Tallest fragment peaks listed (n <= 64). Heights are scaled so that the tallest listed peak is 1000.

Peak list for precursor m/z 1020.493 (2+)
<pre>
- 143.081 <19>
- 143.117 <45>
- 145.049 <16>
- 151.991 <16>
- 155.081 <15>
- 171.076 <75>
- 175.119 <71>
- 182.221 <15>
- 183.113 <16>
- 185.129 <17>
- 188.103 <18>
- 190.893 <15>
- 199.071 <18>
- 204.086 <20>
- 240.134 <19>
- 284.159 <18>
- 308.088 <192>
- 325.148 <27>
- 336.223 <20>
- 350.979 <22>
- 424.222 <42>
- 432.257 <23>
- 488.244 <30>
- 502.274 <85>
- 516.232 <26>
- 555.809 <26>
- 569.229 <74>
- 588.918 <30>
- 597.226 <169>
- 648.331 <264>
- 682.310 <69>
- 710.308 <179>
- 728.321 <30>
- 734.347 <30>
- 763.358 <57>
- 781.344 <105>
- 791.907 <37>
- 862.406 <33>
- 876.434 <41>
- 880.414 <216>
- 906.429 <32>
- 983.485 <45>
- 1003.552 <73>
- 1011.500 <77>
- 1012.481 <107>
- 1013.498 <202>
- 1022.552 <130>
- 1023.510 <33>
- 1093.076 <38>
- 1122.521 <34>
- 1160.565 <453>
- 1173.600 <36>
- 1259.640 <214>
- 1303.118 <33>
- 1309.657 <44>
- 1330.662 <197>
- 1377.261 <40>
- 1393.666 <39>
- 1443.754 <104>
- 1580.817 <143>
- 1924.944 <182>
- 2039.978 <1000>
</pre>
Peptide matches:
1. DTQDHLAVFHLDSEASVR, probability 99%
Elemental formula: C87H134N26O31 | Monoisotopic mass: 2038.9708 Da | Intensity explained: 70% | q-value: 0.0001 | From protein: Laminin subunit alpha-5 (LAMA5, O15230) | Neutral mass: 2038.971 Da | Order taken from the database: T2-D4, S13-E14, A15-V17
Peak annotations: 175.119 = y1 | 185.129 = int LA | 199.071 = b2-H2O | 432.257 = y4 | 569.229 = a5 | 597.226 = b5 | 648.331 = y6 | 682.310 = a6 | 710.308 = b6 | 763.358 = y7 | 781.344 = b7 | 862.406 = b8-H2O | 876.434 = y8 | 880.414 = b8 | 1013.498 = y9 | 1160.565 = y10 | 1259.640 = y11 | 1330.662 = y12 | 1443.754 = y13 | 1580.817 = y14 | 1924.944 = y17 | 2039.978 = parent

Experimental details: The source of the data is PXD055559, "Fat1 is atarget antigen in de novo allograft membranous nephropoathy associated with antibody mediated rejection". This one is from Homo sapiens. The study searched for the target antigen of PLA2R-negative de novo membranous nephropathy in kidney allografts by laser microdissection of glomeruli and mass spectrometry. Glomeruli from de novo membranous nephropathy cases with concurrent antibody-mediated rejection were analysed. Sample details: material: kidney allograft glomeruli (laser-microdissected, FFPE). enzyme=trypsin. Acquired on Q Exactive.